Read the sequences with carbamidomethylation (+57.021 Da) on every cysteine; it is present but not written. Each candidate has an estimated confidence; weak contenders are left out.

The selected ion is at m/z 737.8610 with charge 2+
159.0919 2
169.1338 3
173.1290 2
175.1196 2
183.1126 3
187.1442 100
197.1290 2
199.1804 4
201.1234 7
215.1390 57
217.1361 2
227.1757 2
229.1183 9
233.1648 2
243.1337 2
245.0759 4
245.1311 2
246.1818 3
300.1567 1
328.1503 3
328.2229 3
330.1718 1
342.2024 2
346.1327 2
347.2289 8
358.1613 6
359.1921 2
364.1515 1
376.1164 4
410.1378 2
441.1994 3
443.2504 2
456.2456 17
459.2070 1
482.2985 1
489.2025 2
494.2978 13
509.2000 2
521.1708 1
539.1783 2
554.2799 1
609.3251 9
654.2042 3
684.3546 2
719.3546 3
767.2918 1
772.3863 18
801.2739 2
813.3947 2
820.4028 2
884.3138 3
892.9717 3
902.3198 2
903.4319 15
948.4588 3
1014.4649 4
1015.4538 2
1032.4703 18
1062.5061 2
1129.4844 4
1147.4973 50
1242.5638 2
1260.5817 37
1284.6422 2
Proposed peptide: TLIDEMYDFTVK
Match confidence: 99%
Modified residues: none; Mass error: +0.9 ppm; Share of listed intensity explained: 83%; Cleavages seen: 9 of 11; Protein match: Hydrogenase large subunit (mbhL2, O67092); Location: 243-254; Organism: Aquifex aeolicus; Order not shown by the fragments: T1-L2, V11-K12
Explained peaks: int(TV-CO) at 173.1290; int(TV-H2O) at 183.1126; a2 at 187.1442; b2-H2O at 197.1290; int(LI-CO) at 199.1804; int(TV) at 201.1234; b2 at 215.1390; int(LI) at 227.1757; int(ID) at 229.1183; int(DE) at 245.0759; y2 at 246.1818; b3 at 328.2229; int(LID) at 342.2024; y3 at 347.2289; int(IDE) at 358.1613; int(DFT) at 364.1515; int(DEM) at 376.1164; int(MYD) at 410.1378; b4 at 443.2504; int(IDEM) at 489.2025; y4 at 494.2978; int(DEMY) at 539.1783; b5-H2O at 554.2799; y5 at 609.3251; y6 at 772.3863; y7 at 903.4319; y8-H2O at 1014.4649; y8-NH3 at 1015.4538; y8 at 1032.4703; y9-H2O at 1129.4844; y9 at 1147.4973; y10-H2O at 1242.5638; y10 at 1260.5817

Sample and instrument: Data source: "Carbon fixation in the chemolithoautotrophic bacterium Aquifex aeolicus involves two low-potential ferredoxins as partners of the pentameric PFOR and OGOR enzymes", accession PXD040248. Organism of origin: Aquifex aeolicus. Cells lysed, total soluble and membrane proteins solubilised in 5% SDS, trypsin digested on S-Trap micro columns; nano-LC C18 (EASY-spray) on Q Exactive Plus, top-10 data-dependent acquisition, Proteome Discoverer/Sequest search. Recorded for this sample: strain: VF5; material: cells; medium: SME mineral medium with thiosulfate under H2/CO2; time: late exponential phase; extract: total protein extract (5% SDS), S-Trap digestion. Protease: trypsin. Fragmentation was carried out by HCD.